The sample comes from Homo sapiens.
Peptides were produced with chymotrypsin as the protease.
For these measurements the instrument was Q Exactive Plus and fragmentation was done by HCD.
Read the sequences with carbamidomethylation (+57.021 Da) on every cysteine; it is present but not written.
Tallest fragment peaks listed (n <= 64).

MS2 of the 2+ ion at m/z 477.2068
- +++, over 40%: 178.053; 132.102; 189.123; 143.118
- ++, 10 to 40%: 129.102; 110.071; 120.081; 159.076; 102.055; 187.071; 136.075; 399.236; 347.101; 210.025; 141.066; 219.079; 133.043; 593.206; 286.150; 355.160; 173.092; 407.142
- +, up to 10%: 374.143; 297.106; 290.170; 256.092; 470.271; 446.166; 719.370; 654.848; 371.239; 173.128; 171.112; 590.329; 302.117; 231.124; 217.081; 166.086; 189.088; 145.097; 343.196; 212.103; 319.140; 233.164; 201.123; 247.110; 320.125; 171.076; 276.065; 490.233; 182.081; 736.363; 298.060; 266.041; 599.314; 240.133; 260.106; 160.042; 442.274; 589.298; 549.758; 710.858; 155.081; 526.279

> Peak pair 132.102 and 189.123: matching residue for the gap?
The distance between the peaks is 57.021, which fits the residue mass of glycine (G), 57.021.

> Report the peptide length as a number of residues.
9 residues long.

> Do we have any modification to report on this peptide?
Yes, record oxidation on M5.

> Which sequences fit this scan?
ADCVM[Oxidation]ATGL
Certainty: 99%

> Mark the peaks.
y1	132.102
imm. C(cam)	133.043
a2	159.076
y2-H2O	171.112
b2	187.071
y2	189.123
y3	290.170
M[Oxidation]AT-H2O internal	302.117
M[Oxidation]AT internal	320.125
y4-H2O	343.196
b3	347.101
CVM[Oxidation] internal	407.142
b4	446.166
y5-H2O	490.233
y6-H2O	589.298
b5	593.206

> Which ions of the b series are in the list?
b2, b3, b4 and b5.

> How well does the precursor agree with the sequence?
m/z calculated: 477.2070. Resulting error: -0.4 ppm.